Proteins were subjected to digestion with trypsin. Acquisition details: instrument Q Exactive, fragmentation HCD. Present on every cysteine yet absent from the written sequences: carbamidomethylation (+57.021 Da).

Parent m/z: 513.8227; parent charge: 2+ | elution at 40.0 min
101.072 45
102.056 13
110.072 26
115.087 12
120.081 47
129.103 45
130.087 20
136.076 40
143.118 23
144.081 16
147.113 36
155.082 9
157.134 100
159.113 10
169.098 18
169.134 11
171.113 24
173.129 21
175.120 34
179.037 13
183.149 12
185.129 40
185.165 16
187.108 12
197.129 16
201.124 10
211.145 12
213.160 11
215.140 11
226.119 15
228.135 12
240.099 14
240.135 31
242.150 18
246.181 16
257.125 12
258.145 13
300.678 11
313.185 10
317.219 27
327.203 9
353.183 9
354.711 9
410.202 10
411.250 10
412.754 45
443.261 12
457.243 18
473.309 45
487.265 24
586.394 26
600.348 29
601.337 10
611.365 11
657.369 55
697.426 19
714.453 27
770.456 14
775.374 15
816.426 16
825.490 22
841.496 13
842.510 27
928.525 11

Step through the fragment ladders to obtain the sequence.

The 2+ precursor ion, m/z 513.8227, has neutral mass 1025.631 Da.

From the C-terminus, the y series, with water plus one proton (19.018) as its origin:
y1 147.113: +128.095 = K
y2 246.181: +99.068 = V
y3 317.219: +71.038 = A
y 473.309: +156.090 = a gap, perhaps R, or G + V
y 586.394: +113.085 = L/I
y 714.453: +128.059 = Q
y 842.510: +128.057 = Q
Final y -> MH+: 184.13 = a gap, perhaps A + L/I

b ladder (N-terminus first), start = proton (1.007):
b2 185.129: +184.122 = a gap, perhaps A + L/I
b3 313.185: +128.056 = Q

So far the sequence reads [gap 184.122]QQL[gap 156.090]AVK, with masses in place of the unread parts. I and L are not distinguished.

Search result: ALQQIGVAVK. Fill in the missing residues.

184.122: AL, 184.121 by calculation
156.090: GV, 156.090 by calculation
Total: 1025.623 Da calculated, 1025.631 Da from the precursor.

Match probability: 0.99
Fragment ions: imm(Q) (101.072), y1-H2O (129.103), y1-NH3 (130.087), y1 (147.113), a2 (157.134), b2 (185.129), internal GVA (228.135), y2 (246.181), b3 (313.185), y3 (317.219), internal GVAV (327.203), y5 (473.309), y6 (586.394), y7-NH3 (697.426), y7 (714.453), y8-NH3 (825.490), y8 (842.510)